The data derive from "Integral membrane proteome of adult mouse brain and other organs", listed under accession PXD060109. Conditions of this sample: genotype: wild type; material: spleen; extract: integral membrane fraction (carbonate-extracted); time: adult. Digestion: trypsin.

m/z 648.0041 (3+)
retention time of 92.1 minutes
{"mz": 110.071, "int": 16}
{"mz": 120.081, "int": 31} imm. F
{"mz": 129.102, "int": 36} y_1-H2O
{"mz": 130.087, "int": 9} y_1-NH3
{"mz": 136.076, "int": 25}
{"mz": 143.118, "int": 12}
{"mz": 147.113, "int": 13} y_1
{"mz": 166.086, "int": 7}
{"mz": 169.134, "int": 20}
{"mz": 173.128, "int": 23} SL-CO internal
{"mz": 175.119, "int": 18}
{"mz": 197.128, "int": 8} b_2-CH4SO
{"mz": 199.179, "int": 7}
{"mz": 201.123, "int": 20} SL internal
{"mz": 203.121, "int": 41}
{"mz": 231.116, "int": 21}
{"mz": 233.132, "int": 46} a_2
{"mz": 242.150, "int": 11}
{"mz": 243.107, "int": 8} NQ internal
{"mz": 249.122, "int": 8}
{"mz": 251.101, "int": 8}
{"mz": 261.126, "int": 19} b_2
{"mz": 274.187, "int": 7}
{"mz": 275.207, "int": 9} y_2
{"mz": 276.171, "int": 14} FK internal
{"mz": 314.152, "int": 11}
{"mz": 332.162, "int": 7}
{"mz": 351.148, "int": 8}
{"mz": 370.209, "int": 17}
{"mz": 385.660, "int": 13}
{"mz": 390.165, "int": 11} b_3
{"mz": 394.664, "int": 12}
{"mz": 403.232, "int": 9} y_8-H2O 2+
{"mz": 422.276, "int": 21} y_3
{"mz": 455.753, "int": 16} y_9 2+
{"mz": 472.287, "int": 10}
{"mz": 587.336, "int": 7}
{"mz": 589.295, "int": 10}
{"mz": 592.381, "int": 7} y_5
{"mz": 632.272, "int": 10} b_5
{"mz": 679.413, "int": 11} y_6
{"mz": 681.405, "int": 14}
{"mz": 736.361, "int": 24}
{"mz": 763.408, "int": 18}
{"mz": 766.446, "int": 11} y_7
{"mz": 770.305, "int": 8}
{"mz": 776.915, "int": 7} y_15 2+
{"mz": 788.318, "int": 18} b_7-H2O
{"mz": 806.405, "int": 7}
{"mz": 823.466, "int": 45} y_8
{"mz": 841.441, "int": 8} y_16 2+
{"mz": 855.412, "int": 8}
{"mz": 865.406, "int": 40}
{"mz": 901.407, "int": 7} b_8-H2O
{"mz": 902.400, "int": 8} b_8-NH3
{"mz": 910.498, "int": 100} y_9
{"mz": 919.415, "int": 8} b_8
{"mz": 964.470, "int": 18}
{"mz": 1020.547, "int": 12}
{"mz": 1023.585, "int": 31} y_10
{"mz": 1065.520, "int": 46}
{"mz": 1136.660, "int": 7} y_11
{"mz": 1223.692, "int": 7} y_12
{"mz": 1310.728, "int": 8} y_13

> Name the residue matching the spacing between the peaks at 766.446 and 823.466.
Between the peaks lies a gap of 57.020, matching glycine (G), for which the residue mass is 57.021.

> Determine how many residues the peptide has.
Length: 18 residues.

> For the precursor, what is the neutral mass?
Multiplying (m/z − 1.00728) by 3 gives a neutral mass of 1940.990 Da.

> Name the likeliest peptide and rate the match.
{"M[Oxidation]LENQSSLLSGSSGIFKK": "almost certain"}
Likely co-fragmented peptide: MVTVEFADEVR [z=2] - 175.12 y_1; 231.12 b_2; 274.19 y_2; 332.16 b_3; 589.30 y_5; 736.36 y_6; 865.41 y_7; 964.47 y_8; 1065.52 y_9